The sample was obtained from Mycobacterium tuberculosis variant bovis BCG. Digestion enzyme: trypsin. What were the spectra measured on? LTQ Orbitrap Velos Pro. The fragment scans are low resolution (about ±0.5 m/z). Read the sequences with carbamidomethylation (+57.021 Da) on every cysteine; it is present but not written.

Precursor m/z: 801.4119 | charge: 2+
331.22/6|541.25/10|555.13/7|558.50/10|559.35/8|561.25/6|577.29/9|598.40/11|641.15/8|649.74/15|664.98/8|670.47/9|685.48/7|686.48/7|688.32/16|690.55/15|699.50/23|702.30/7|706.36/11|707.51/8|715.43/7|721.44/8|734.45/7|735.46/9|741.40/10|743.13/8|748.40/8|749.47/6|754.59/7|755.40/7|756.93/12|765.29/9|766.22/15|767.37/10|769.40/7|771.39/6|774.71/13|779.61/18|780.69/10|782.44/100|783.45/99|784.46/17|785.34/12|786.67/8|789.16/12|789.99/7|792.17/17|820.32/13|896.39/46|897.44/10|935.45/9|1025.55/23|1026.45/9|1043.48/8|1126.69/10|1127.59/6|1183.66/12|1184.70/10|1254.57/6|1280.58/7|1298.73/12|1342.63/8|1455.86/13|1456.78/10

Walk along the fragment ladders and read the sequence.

With a charge of 2+, the precursor at m/z 801.4119 amounts to 1600.809 Da as a neutral molecule.

y-ion series, C-terminus onward, starting at 19.018 (water plus a proton):
y? 331.22: +312.20 = a gap consistent with R + R
y? 541.25: +210.03 = a gap (could be L/I + P, in either order)
y? 598.40: +57.15 = G
y? 685.48: +87.08 = S
y? 782.44: +96.96 = P
y? 896.39: +113.95 = N
y? 1025.55: +129.16 = E
y? 1126.69: +101.14 = T
y? 1183.66: +56.97 = G
y? 1298.73: +115.07 = D
Final y -> MH+: 303.09 = a gap (could be F + R, or M(+15.99) + R, in either order)

Stepping through the b ions from the N-terminus, beginning from a proton (1.007):
b? 577.29: +576.28 = a stretch of undetermined residues
b? 706.36: +129.07 = E
b? 820.32: +113.96 = N
b? 1342.63: +522.31 = a stretch of undetermined residues
b? 1455.86: +113.23 = L/I
The gap from the last b ion to the whole peptide (MH+, less water) is 127.95, which corresponds to K/Q

Joining the ladders at b 1342.63 and y 331.22: 71.03 = A

What the steps support is <303.09>DGTENPSG<210.03>AL(K/Q); they leave the rest open. Each L may be isoleucine.

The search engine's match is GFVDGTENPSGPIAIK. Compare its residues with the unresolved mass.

GFV weighs 303.158, for the gap of 303.09.
PI weighs 210.137, for the gap of 210.03.
Its calculated mass is 1600.810 Da, and the precursor gives 1600.809.

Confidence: near certain, 99%
Marked peaks: 331.22 y3; 541.25 y5; 577.29 b6; 598.40 y6; 649.74 y13++; 685.48 y7; 688.32 b7-H2O; 690.55 y14-H2O++; 699.50 y14++; 706.36 b7; 782.44 y8; 820.32 b8; 896.39 y9; 897.44 y9 isotope; 1025.55 y10; 1026.45 y10 isotope; 1043.48 b11-H2O; 1126.69 y11; 1127.59 y11 isotope; 1183.66 y12; 1184.70 y12 isotope; 1254.57 b13-NH3; 1280.58 y13-H2O; 1298.73 y13; 1342.63 b14; 1455.86 b15; 1456.78 b15 isotope